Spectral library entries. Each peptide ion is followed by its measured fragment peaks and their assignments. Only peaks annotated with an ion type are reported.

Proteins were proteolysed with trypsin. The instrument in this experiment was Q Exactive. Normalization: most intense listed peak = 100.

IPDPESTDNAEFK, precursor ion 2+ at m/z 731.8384
<p m="102.055" h="3"/>[imm. E]  <p m="120.081" h="15"/>[imm. F]  <p m="129.102" h="14"/>[y1-H2O+]
<p m="130.087" h="6"/>[y1-NH3+]  <p m="147.113" h="18"/>[y1+]  <p m="183.149" h="17"/>[a2+]
<p m="185.092" h="27"/>[int PD-CO]  <p m="199.108" h="14"/>[int PE-CO]  <p m="211.144" h="15"/>[b2+]
<p m="213.087" h="74"/>[int PD]  <p m="227.103" h="19"/>[int PE]  <p m="276.168" h="3"/>[y2-H2O+]
<p m="294.181" h="37"/>[y2+]  <p m="314.134" h="5"/>[int PES]  <p m="326.170" h="27"/>[b3+]
<p m="342.127" h="4"/>[int DPE]  <p m="423.224" h="5"/>[b4+]  <p m="494.260" h="4"/>[y4+]
<p m="530.211" h="4"/>[int PESTD]  <p m="560.248" h="5"/>[y10-H2O++]  <p m="569.256" h="100"/>[y10++]
<p m="608.303" h="16"/>[y5+]  <p m="626.766" h="4"/>[y11++]  <p m="627.263" h="4"/>[int PDPEST]
<p m="675.295" h="33"/>[y12++]  <p m="723.328" h="10"/>[y6+]  <p m="824.373" h="13"/>[y7+]
<p m="911.412" h="47"/>[y8+]  <p m="1040.449" h="24"/>[b10+]  <p m="1137.505" h="100"/>[y10+]
<p m="1252.531" h="39"/>[y11+]  <p m="1349.576" h="10"/>[y12+]
Probability: 99%

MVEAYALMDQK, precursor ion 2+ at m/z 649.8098
<p m="104.053" h="23"/>[imm. M]  <p m="129.103" h="17"/>[y1-H2O+]  <p m="130.086" h="3"/>[y1-NH3+]
<p m="136.076" h="16"/>[imm. Y]  <p m="147.114" h="9"/>[y1+]  <p m="201.087" h="3"/>[int EA]
<p m="203.121" h="100"/>[a2+]  <p m="229.119" h="4"/>[int VE]  <p m="231.116" h="29"/>[b2+]
<p m="235.109" h="8"/>[int AY]  <p m="257.159" h="5"/>[y2-H2O+]  <p m="258.144" h="15"/>[y2-NH3+]
<p m="275.170" h="13"/>[y2+]  <p m="300.156" h="4"/>[int VEA]  <p m="360.158" h="17"/>[b3+]
<p m="364.148" h="5"/>[int EAY]  <p m="390.199" h="11"/>[y3+]  <p m="431.197" h="7"/>[b4+]
<p m="435.188" h="3"/>[int EAYA]  <p m="521.236" h="20"/>[y4+]  <p m="634.319" h="19"/>[y5+]
<p m="705.361" h="19"/>[y6+]  <p m="868.417" h="14"/>[y7+]  <p m="939.454" h="15"/>[y8+]
<p m="1068.500" h="19"/>[y9+]
Probability: 99%

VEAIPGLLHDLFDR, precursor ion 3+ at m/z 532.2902
<p m="102.056" h="15"/>[imm. E]  <p m="110.072" h="7"/>[imm. H]  <p m="120.081" h="51"/>[imm. F]
<p m="143.118" h="7"/>[int GL-CO]  <p m="155.081" h="33"/>[int PG]  <p m="171.112" h="5"/>[int GL]
<p m="175.119" h="45"/>[y1+]  <p m="201.089" h="8"/>[int EA]  <p m="201.123" h="46"/>[a2+]
<p m="229.118" h="54"/>[b2+]  <p m="268.167" h="40"/>[int IPG]  <p m="300.155" h="37"/>[b3+]
<p m="401.697" h="23"/>[y6++]  <p m="514.782" h="5"/>[y8++]  <p m="518.306" h="6"/>[int PGLLH]
<p m="543.287" h="17"/>[y9++]  <p m="550.298" h="21"/>[y4+]  <p m="591.816" h="100"/>[y10++]
<p m="665.322" h="24"/>[y5+]  <p m="802.386" h="50"/>[y6+]  <p m="915.472" h="25"/>[y7+]
<p m="1182.639" h="34"/>[y10+]
Probability: 99%

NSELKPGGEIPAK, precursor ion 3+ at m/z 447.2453
<p m="129.102" h="100"/>[y1-H2O+]  <p m="130.087" h="14"/>[y1-NH3+]  <p m="147.113" h="26"/>[y1+]
<p m="174.087" h="4"/>[a2+]  <p m="202.082" h="5"/>[b2+]  <p m="218.150" h="4"/>[y2+]
<p m="315.203" h="39"/>[y3+]  <p m="341.145" h="15"/>[int PGGE]  <p m="384.714" h="4"/>[y8++]
<p m="428.286" h="4"/>[y4+]  <p m="454.231" h="8"/>[int PGGEI]  <p m="768.426" h="41"/>[y8+]
Probability: 99%

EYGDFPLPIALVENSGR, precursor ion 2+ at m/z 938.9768
<p m="120.081" h="15"/>[imm. F]  <p m="136.076" h="4"/>[imm. Y]  <p m="183.149" h="17"/>[int PL-CO]
<p m="211.144" h="10"/>[int PL]  <p m="245.128" h="5"/>[int FP]  <p m="265.118" h="14"/>[a2+]
<p m="275.102" h="15"/>[b2-H2O+]  <p m="282.180" h="5"/>[int PIA]  <p m="293.112" h="5"/>[b2+]
<p m="320.124" h="5"/>[int GDF]  <p m="332.124" h="5"/>[b3-H2O+]  <p m="336.118" h="7"/>[int YGD]
<p m="395.265" h="6"/>[int LPIA]  <p m="433.216" h="9"/>[y4+]  <p m="447.150" h="24"/>[b4-H2O+]
<p m="465.161" h="7"/>[b4+]  <p m="528.296" h="9"/>[y10++]  <p m="562.262" h="11"/>[y5+]
<p m="594.218" h="8"/>[b5-H2O+]  <p m="661.325" h="12"/>[y6+]  <p m="774.409" h="12"/>[y7+]
<p m="845.449" h="23"/>[y8+]  <p m="958.531" h="5"/>[y9+]  <p m="1038.551" h="4"/>[y10-NH3+]
<p m="1055.584" h="100"/>[y10+]  <p m="1168.665" h="11"/>[y11+]  <p m="1265.721" h="94"/>[y12+]
<p m="1412.791" h="9"/>[y13+]
Probability: 99%

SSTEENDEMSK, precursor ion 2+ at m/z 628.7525
<p m="102.055" h="22"/>[imm. E]  <p m="129.102" h="20"/>[y1-H2O+]  <p m="147.077" h="52"/>[a2+]
<p m="147.113" h="37"/>[y1+]  <p m="175.072" h="17"/>[b2+]  <p m="234.145" h="57"/>[y2+]
<p m="258.109" h="21"/>[b3-H2O+]  <p m="365.185" h="47"/>[y3+]  <p m="494.228" h="16"/>[y4+]
<p m="532.714" h="13"/>[y9-H2O++]  <p m="723.299" h="52"/>[y6+]  <p m="834.328" h="16"/>[y7-H2O+]
<p m="852.337" h="100"/>[y7+]  <p m="963.372" h="15"/>[y8-H2O+]  <p m="981.384" h="61"/>[y8+]
<p m="1082.431" h="16"/>[y9+]
Probability: 99%